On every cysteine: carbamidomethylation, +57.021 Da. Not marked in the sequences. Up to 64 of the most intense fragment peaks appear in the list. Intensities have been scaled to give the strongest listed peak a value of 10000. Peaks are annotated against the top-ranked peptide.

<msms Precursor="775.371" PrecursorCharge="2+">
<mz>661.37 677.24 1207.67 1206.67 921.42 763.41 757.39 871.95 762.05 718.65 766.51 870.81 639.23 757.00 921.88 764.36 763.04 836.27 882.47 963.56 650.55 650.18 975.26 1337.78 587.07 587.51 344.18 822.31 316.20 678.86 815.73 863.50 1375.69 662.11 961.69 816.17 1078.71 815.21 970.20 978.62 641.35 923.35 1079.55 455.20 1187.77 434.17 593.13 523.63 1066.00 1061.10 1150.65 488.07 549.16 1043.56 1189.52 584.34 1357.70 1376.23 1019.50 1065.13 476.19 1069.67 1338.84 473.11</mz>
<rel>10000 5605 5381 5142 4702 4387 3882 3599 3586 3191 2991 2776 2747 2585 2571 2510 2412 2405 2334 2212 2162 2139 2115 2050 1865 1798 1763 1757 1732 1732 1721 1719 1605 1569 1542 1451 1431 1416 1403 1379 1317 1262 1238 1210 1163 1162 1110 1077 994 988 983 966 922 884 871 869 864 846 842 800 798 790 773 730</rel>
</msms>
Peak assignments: 316.20 -> a2; 344.18 -> b2; 455.20 -> b3-NH3; 473.11 -> y8-H2O 2+; 549.16 -> y4; 587.07 -> b4; 650.55 -> y5; 763.41 -> y6; 764.36 -> y6 iso1; 766.51 -> prec-H2O 2+; 882.47 -> b7-H2O; 963.56 -> y8; 1078.71 -> y9; 1079.55 -> y9 iso1; 1187.77 -> b9; 1189.52 -> y10-NH3; 1206.67 -> y10; 1337.78 -> y11; 1338.84 -> y11 iso1
Candidates:
1. (+26.02)-WMQDSLITWESK (prob. 0.85)
PTMs: an acetaldehyde adduct on the N-terminus
Calculated monoisotopic mass: 1548.7283 Da
Backbone bonds with an ion: 8 of 11

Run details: The material is from Arabidopsis thaliana. Sample details: material: seedlings (2-week-old); extract: anti-GFP immunoprecipitate. The proteins underwent trypsin digestion. Acquisition instrument: Orbitrap Fusion. Fragment tolerance: 0.5 m/z.